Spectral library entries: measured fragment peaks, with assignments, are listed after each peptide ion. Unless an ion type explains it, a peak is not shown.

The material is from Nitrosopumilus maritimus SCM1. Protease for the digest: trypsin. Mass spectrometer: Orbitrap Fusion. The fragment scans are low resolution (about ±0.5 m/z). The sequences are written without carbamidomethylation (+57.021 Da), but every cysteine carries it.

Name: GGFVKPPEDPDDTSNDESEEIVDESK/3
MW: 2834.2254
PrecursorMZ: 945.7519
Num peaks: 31
147.05 17 y(1)
234.15 64 y(2)
262.11 100 b(3)
361.20 53 b(4)
363.19 32 y(3)
478.24 89 y(4)
479.26 36 y(4) M+1
489.37 19 b(5)
577.32 77 y(5)
578.26 19 y(5) M+1
678.38 16 b(13)^2
690.42 50 y(6)
691.27 24 y(6) M+1
812.48 20 b(8)
819.51 70 y(7)
927.55 81 b(9)
928.51 54 b(9) M+1
948.48 32 y(8)
949.51 22 y(8) M+1
1035.55 83 y(9)
1036.57 41 y(9) M+1
1139.59 17 b(11)
1147.58 17 y(10)-NH3
1164.56 26 y(10)
1174.05 37 y(21)^2
1254.61 15 b(12)
1279.64 52 y(11)
1280.58 21 y(11) M+1
1393.69 29 y(12)
1480.65 36 y(13)
1481.64 28 y(13) M+1
Probability: 0.99

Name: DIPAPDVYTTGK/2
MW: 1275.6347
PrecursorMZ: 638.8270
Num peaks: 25
129.15 7 y(1)-H2O
147.07 6 y(1)
187.09 6 y(2)-NH3
201.14 52 a(2)
229.17 9 b(2)
305.27 3 y(3)
326.21 5 b(3)
406.29 5 y(4)
440.75 61 y(8)^2
524.86 32 y(10)^2
569.39 8 y(5)
570.39 3 y(5) M+1
668.46 10 y(6)
669.45 3 y(6) M+1
783.47 8 y(7)
784.43 4 y(7) M+1
862.43 3 y(8)-H2O
880.50 100 y(8)
881.47 46 y(8) M+1
933.49 3 y(9)-H2O
951.55 16 y(9)
952.55 6 y(9) M+1
1031.63 3 y(10)-NH3
1048.59 31 y(10)
1049.64 19 y(10) M+1
Probability: 0.99